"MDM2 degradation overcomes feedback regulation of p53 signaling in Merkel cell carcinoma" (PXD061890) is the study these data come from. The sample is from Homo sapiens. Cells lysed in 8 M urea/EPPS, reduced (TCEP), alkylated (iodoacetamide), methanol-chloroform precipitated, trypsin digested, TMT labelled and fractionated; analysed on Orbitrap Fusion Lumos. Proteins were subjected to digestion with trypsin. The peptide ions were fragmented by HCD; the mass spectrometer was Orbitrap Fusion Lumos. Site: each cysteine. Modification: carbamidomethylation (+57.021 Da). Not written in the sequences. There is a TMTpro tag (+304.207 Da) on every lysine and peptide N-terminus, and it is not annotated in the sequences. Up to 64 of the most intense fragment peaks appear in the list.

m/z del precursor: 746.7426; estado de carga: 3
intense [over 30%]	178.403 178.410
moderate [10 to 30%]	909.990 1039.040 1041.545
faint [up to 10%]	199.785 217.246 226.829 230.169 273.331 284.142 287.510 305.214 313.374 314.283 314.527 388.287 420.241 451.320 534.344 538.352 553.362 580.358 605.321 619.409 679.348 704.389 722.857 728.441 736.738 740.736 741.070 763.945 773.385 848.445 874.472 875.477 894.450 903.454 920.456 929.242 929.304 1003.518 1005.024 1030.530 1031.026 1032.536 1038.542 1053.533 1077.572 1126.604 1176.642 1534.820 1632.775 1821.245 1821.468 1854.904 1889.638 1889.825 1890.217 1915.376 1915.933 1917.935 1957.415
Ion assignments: 305.214 cleaved tag, 420.241 b1, 451.320 y1, 605.321 b3, 704.389 b4, 740.736 p-H2O+++, 741.070 p-NH3+++, 848.445 b6, 874.472 y14++, 909.990 y15++, 1077.572 y7, 1176.642 y8, 1534.820 y12
Best candidate: DANVSGTLVSSSTLEK, carrying a sodium ion in place of a proton (+21.982 Da) at an undetermined site
Posterior probability: 40%